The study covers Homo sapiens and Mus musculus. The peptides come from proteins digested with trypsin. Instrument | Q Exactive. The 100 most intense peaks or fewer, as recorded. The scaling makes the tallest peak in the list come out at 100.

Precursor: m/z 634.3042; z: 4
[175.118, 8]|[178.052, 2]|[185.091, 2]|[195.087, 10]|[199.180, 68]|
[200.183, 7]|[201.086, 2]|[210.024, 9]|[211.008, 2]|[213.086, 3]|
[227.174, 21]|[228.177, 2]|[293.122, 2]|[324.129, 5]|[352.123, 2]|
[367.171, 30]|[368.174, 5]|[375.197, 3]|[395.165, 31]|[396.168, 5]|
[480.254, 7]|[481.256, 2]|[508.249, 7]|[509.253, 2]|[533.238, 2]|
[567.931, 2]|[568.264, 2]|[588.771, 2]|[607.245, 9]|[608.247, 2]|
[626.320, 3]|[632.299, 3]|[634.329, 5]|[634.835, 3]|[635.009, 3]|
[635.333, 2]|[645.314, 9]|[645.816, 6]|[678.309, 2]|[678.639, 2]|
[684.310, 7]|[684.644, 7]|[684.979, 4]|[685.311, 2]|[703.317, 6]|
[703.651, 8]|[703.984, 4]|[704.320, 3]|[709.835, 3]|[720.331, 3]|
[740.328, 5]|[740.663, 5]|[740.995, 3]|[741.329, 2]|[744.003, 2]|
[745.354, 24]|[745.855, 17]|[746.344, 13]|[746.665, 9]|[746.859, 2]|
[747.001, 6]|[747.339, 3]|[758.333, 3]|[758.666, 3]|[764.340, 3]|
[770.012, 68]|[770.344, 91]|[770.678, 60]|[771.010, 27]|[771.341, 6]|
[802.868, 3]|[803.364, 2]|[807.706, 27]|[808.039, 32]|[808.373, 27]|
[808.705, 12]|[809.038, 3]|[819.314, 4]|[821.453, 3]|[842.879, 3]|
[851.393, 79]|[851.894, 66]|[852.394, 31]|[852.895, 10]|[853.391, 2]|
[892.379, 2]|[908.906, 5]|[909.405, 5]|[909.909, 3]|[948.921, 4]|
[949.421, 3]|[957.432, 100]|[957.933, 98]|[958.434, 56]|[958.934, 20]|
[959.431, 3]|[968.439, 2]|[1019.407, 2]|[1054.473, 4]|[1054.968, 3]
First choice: LLAEGHPDPDAELQRMEQEAER (0.99)
Modified residues: none | Calculated monoisotopic mass: 2533.1867 Da | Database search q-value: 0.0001
Peak assignments:
957.432	y16++
957.933	y16++ isotope
770.344	y20+++ isotope
851.393	y14++
199.180	a2
770.012	y20+++
851.894	y14++ isotope
770.678	y20+++ 2nd isotope
958.434	y16++ 2nd isotope
808.039	y21+++ isotope
852.394	y14++ 2nd isotope
395.165	internal AEGH
808.373	y21+++ 2nd isotope
771.010	y20+++ 3rd isotope
807.706	y21+++
745.354	y12++
227.174	b2
958.934	y16++ 3rd isotope
745.855	y12++ isotope
808.705	y21+++ 3rd isotope
195.087	internal GH
852.895	y14++ 3rd isotope
645.314	y10++
175.118	y1
703.651	y18+++ isotope
200.183	a2 isotope
684.310	y17+++
684.644	y17+++ isotope
703.317	y18+++
645.816	y10++ isotope
396.168	internal AEGH isotope
908.906	y15++
909.405	y15++ isotope
324.129	internal EGH
684.979	y17+++ 2nd isotope
703.984	y18+++ 2nd isotope
1054.473	y18++
948.921	y16-NH3++
375.197	y3
909.909	y15++ 2nd isotope
709.835	y11++
802.868	y13++
1054.968	y18++ isotope
842.879	y14-NH3++
949.421	y16-NH3++ isotope
213.086	internal PD
632.299	y5
704.320	y18+++ 3rd isotope
228.177	b2 isotope
567.931	y14+++
892.379	y7
803.364	y13++ isotope
201.086	internal AE
588.771	y9++
568.264	y14+++ isotope
685.311	y17+++ 3rd isotope
185.091	internal PD-CO